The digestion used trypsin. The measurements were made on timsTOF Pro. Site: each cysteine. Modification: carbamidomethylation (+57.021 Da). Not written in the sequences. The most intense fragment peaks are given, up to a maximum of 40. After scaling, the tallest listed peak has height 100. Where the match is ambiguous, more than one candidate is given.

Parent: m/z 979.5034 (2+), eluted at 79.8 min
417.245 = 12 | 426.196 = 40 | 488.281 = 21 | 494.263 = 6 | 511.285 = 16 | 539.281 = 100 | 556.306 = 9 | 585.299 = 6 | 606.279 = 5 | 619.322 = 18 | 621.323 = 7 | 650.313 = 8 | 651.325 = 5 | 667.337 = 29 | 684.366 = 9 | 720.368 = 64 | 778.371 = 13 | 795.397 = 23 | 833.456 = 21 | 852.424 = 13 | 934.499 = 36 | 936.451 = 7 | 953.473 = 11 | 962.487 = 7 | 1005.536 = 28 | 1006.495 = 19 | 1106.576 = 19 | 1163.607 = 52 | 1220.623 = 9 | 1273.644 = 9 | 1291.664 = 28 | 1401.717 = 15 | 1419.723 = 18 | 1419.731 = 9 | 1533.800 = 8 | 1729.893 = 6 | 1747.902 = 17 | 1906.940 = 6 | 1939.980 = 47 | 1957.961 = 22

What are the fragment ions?
m/z 417.25: y3
m/z 488.28: y4
m/z 619.32: y5
m/z 720.37: y6
m/z 833.46: y7
m/z 934.50: y8
m/z 1005.54: y9
m/z 1106.58: y10
m/z 1163.61: y11
m/z 1291.66: y12
m/z 1419.72: y13
m/z 1747.90: y16
m/z 426.20: b4
m/z 539.28: b5
m/z 667.34: b6
m/z 795.40: b7
m/z 852.42: b8
m/z 953.47: b9
m/z 494.26: y9-H2O++
m/z 1273.64: y12-H2O
m/z 1401.72: y13-H2O
m/z 1729.89: y16-H2O
m/z 650.31: b6-NH3
m/z 778.37: b7-NH3
m/z 1006.50: b10-H2O
m/z 1220.62: b12-H2O
m/z 511.29: a5

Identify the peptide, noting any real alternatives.
- (pyro)-QVTNLQQGTATLTMAEIR (secure, 99%)

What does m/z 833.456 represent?
The peak at m/z 833.456 is the ion y7, which here means the last 7 residues (LTMAEIR), charge 1+.

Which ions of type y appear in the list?
y3, y4, y5, y6, y7, y8, y9, y10, y11, y12, y13 and y16.

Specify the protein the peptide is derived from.
Complement C3-like (LOC110514149, A0A8K9XYJ8, Oncorhynchus mykiss), residues 332 to 349 (not unique: other genes encoding it, 3).